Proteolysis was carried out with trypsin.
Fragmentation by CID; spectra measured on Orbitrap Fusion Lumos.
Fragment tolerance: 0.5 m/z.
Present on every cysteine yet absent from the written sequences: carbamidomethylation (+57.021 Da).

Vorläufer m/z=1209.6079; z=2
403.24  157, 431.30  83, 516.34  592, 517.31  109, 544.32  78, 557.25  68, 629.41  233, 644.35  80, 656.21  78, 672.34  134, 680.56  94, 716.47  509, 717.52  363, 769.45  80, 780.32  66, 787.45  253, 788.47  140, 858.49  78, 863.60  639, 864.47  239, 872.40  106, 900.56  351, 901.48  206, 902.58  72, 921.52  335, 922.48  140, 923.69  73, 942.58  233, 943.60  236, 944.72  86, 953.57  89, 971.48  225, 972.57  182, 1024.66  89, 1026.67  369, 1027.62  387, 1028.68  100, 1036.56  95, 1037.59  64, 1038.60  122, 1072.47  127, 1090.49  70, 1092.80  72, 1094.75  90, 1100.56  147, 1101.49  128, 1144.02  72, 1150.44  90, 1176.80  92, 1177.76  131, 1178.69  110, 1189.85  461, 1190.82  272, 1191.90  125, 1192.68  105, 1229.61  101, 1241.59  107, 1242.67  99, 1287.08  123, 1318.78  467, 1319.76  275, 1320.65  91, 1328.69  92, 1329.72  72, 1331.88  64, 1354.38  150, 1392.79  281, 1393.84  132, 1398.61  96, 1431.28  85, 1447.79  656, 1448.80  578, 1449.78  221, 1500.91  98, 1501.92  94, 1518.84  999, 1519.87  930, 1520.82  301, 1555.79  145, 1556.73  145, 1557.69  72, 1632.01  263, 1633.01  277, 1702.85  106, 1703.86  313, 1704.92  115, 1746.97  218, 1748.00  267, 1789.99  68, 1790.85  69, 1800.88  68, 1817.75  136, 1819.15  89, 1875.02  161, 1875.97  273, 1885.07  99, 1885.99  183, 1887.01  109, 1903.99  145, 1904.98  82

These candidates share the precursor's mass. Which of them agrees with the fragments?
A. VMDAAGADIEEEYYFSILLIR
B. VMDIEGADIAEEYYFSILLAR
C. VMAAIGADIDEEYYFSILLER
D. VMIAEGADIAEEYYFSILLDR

Answer: D, VMIAEGADIAEEYYFSILLDR.

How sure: 0.90
Ions assigned:
403.24	y3
516.34	y4
517.31	y4 isotope
544.32	b5
629.41	y5
644.35	a7
672.34	b7
716.47	y6
769.45	b8-H2O
787.45	b8
788.47	b8 isotope
863.60	y7
864.47	y7 isotope
900.56	b9
901.48	b9 isotope
943.60	a10
953.57	b10-H2O
971.48	b10
1026.67	y8
1094.75	y19++
1100.56	b11
1101.49	b11 isotope
1189.85	y9
1190.82	y9 isotope
1229.61	b12
1318.78	y10
1319.76	y10 isotope
1392.79	b13
1393.84	b13 isotope
1447.79	y11
1448.80	y11 isotope
1518.84	y12
1519.87	y12 isotope
1555.79	b14
1556.73	b14 isotope
1632.01	y13
1633.01	y13 isotope
1702.85	b15
1746.97	y14
1748.00	y14 isotope
1789.99	b16
1790.85	b16 isotope
1800.88	y15-NH3
1875.02	y16